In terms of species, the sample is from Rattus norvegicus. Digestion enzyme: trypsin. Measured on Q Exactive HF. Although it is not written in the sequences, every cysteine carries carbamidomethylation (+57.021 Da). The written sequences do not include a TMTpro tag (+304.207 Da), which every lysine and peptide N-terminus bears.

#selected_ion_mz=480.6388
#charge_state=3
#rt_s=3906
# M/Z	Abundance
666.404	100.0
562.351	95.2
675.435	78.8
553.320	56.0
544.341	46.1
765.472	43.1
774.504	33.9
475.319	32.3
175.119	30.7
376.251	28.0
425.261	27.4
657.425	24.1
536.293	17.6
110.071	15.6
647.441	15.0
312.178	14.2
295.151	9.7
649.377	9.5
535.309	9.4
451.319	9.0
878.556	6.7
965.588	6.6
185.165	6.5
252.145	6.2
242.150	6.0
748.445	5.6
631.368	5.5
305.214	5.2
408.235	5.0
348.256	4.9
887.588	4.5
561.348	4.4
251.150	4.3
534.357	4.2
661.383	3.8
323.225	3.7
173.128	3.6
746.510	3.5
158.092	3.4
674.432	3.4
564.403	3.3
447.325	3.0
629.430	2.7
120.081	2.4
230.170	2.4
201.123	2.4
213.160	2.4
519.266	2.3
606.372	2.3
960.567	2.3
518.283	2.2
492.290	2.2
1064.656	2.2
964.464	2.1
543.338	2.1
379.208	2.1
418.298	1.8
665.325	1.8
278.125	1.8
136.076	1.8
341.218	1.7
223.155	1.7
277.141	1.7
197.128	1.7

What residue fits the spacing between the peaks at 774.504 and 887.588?
The two peaks differ by 113.084; this matches leucine or isoleucine (L/I), residue mass 113.084.

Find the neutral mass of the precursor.
It comes to 1438.895 Da, via (m/z − 1.00728) × 3.

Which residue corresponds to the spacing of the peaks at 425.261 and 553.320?
With a residue mass of 128.059, glutamine (Q) matches the gap of 128.059.

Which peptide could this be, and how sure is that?
AVSLVLQLHR
P(correct): 0.99

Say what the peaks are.
y1 = 175.119 | y2 = 312.178 | y3 = 425.261 | y4 = 553.320 | y5 = 666.404 | y6 = 765.472 | y7 = 878.556 | y8 = 965.588 | y9 = 1064.656 | b1 = 376.251 | b2 = 475.319 | b3 = 562.351 | b4 = 675.435 | b5 = 774.504 | b6 = 887.588 | y1-NH3 = 158.092 | y2-NH3 = 295.151 | y3-NH3 = 408.235 | y4-H2O = 535.309 | y4-NH3 = 536.293 | y5-NH3 = 649.377 | y6-NH3 = 748.445 | b3-H2O = 544.341 | b4-H2O = 657.425 | a1 = 348.256 | a2 = 447.325 | a3 = 534.357 | a4 = 647.441 | a5 = 746.510 | int. SL-CO = 173.128 | int. LV-CO = 185.165 | int. SL = 201.123 | int. LV = 213.160 | int. LH-CO = 223.155 | int. LQ = 242.150 | int. LH = 251.150 | int. VLQ = 341.218 | int. QLH = 379.208 | int. LQLH = 492.290 | H immonium = 110.071 | tag ion = 305.214

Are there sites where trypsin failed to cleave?
No missed sites.